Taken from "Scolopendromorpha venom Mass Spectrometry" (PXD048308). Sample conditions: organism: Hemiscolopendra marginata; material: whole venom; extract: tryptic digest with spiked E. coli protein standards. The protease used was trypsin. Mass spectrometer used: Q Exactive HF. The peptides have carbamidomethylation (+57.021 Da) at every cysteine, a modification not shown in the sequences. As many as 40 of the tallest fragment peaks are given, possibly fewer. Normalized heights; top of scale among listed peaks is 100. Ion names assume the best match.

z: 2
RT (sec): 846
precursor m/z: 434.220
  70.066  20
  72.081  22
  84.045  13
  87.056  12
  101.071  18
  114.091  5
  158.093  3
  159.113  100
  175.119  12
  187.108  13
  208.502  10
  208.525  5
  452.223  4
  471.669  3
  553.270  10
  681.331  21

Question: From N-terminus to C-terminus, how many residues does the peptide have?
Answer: 7 residues long.

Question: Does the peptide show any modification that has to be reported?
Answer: The answer is no.

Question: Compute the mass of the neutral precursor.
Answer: 866.425 Da; that is (m/z − 1.00728) times 2.

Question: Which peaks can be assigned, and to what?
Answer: 175.119 -> y1 +R | 452.223 -> y3 +NY | 553.270 -> y4 +T | 681.331 -> y5 +Q | 187.108 -> b2 +SV | 158.093 -> y1-17 | 159.113 -> a2 | 72.081 -> Imm-V | 84.045 -> Imm-Q-17 | 87.056 -> Imm-N | 101.071 -> Imm-Q

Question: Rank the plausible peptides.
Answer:
  SVQTNYR - 0.99

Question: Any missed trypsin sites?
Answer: No, none.

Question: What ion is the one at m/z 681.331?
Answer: It is y5 at m/z 681.331: the last 5 residues (QTNYR), charge 1+.

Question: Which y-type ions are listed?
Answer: y1, y3, y4 and y5.

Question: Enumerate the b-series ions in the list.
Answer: b2.